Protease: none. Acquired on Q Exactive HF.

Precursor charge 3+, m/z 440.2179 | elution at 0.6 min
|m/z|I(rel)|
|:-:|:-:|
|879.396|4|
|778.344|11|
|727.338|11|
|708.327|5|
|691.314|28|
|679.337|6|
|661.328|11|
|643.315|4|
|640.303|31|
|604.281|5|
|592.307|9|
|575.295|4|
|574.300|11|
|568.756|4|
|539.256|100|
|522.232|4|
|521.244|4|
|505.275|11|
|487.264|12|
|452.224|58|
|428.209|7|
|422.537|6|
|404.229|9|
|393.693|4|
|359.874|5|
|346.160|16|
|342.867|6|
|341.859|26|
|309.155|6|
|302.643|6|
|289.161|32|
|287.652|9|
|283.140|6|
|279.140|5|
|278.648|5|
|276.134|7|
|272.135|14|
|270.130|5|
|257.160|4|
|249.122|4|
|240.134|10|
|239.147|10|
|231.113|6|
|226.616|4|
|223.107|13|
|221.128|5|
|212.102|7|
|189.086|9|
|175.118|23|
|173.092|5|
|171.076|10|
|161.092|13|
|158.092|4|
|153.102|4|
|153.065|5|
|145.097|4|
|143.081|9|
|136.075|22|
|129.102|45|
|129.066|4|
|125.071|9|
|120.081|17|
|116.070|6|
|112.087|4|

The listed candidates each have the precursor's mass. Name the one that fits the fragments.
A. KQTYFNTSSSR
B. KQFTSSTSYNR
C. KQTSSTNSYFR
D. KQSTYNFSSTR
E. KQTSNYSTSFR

Best fit: B
b and y ions matched: 2 for A, 13 for B, 2 for C, 2 for D and 2 for E.

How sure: 99%
Explained peaks: y4 (539.256); y3 (452.224); y2 (289.161); y5 (640.303); y1 (175.118); Imm-Y (136.075); b2-H2O++ (120.081); y2-NH3 (272.135); internal-TS-CO (161.092); b4-H2O (487.264); b5-H2O (574.300); b6-H2O (661.328); y6 (727.338); b4 (505.275); internal-TS-H2O (171.076); b2-H2O (239.147); b2-NH3 (240.134); internal-TS (189.086); b3 (404.229); b5-H2O++ (287.652); b5 (592.307); internal-QF (276.134); internal-FT-H2O (231.113); b6 (679.337); y4++ (270.130); internal-FT-CO (221.128); y1-NH3 (158.092); y4-NH3 (522.232); b2 (257.160); internal-FT (249.122); y3++ (226.616); Imm-R-NH3 (112.087); y4-H2O (521.244)